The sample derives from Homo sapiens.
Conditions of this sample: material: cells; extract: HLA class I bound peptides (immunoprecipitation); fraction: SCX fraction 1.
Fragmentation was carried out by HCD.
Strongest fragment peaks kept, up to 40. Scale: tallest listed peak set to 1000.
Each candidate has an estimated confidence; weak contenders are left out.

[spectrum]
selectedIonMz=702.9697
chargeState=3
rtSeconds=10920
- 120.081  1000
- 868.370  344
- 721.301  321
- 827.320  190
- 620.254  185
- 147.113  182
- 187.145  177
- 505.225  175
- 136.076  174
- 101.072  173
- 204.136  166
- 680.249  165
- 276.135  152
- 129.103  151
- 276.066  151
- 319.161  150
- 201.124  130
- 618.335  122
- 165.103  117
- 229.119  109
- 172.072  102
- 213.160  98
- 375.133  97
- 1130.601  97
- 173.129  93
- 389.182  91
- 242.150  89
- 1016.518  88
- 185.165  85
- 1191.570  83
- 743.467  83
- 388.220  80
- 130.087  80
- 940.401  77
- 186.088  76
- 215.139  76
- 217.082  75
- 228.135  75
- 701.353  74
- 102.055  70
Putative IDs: {"MPYQC(cam)FINGQFTDADDGK": "firm"}
Elemental formula: C91H131N23O31S2; Monoisotopic mass: 2105.8823 Da; Error: +2.4 ppm; Explained intensity: 68%; Bond coverage: 10 of 17; Order taken from the database: M1-C5, N8-Q10, A14-D15
Interpreted peaks:
101.072  Imm-Q
120.081  Imm-F
129.103  y1-H2O
130.087  y1-NH3
136.076  Imm-Y
147.113  y1
172.072  internal-NG
186.088  internal-GQ
204.136  y2
217.082  internal-TD
228.135  internal-IN
276.135  internal-QF
319.161  y3
389.182  internal-PYQ
505.225  y5
620.254  y6
680.249  b5
721.301  y7
827.320  b6
868.370  y8
940.401  b7